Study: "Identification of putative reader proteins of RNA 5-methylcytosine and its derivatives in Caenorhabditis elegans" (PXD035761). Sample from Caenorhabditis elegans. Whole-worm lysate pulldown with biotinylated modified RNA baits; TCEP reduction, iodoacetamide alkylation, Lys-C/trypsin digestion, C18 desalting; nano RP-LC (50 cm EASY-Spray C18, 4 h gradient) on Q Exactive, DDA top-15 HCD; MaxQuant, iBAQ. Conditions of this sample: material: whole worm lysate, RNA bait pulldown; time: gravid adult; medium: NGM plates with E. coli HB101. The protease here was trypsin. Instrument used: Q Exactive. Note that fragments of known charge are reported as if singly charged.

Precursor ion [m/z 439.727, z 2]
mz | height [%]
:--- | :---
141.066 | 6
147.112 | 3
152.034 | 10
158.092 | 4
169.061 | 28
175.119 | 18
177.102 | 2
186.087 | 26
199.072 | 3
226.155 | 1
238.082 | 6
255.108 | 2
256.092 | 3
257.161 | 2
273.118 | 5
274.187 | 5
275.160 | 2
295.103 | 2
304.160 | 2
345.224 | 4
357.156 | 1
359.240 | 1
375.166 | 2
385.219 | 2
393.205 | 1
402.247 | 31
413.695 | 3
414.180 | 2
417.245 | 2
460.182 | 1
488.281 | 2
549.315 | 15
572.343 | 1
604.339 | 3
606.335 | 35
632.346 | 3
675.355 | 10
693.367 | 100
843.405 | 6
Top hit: GQSGFGAVR [0.99]
PTMs: none
Elemental formula: C37H59N13O12
Monoisotopic mass: 877.4406 Da
Matched intensity: 82%
Backbone bonds with an ion: 7 of 8
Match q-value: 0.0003
Species: Caenorhabditis elegans
Measured neutral mass: 877.439 Da
What each peak is:
y(7): 693.367
y(6): 606.335
y(4): 402.247
b(2)-NH3: 169.061
b(2): 186.087
y(1): 175.119
y(5): 549.315
y(7)-H2O: 675.355
b(3): 273.118
y(2): 274.187
y(3): 345.224
a(2): 158.092
b(3)-NH3: 256.092
y(2)-NH3: 257.161
y(5)²⁺: 275.160
b(3)-H2O: 255.108
y(4)-NH3: 385.219
b(5)-NH3: 460.182